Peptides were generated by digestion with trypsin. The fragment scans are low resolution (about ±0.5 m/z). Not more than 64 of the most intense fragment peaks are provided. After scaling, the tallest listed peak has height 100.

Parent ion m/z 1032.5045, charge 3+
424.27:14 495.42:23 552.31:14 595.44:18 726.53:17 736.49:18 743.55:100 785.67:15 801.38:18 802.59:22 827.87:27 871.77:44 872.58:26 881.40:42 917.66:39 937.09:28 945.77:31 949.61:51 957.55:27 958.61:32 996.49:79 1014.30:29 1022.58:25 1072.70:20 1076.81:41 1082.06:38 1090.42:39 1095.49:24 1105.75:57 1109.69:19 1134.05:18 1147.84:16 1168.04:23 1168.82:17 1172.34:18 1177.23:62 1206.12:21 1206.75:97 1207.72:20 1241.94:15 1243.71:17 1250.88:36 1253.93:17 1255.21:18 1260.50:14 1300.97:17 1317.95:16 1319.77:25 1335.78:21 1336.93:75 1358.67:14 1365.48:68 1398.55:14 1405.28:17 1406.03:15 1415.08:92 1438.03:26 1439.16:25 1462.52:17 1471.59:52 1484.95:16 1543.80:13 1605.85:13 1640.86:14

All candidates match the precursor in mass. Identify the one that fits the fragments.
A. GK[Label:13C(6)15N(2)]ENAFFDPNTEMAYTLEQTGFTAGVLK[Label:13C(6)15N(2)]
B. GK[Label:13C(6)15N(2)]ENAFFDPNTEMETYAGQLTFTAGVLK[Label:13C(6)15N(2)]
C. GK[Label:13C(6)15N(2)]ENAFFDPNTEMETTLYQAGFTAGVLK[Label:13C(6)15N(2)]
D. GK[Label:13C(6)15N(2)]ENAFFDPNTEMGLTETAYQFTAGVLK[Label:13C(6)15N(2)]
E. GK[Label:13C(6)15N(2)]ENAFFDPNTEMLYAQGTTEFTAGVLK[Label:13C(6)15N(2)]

Answer: D, GK[Label:13C(6)15N(2)]ENAFFDPNTEMGLTETAYQFTAGVLK[Label:13C(6)15N(2)]. The number of matched b and y ions is 16 for A, 17 for B, 17 for C, 22 for D and 18 for E.

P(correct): 99%
Identified fragments: 743.55 = y7; 1206.75 = y11; 1415.08 = b26++; 1336.93 = b24++; 1365.48 = b25++; 1177.23 = b21++; 1105.75 = y10; 1471.59 = b27++; 871.77 = y8; 881.40 = b16++; 917.66 = b8; 1090.42 = y20++; 1250.88 = b22++; 945.77 = b17++; 872.58 = y8 isotope; 1022.58 = b19-H2O++; 495.42 = y5; 802.59 = b7; 1335.78 = y12; 1207.72 = y11 isotope; 1462.52 = b27-H2O++; 726.53 = y7-NH3; 1147.84 = y21++; 1358.67 = b12; 424.27 = y4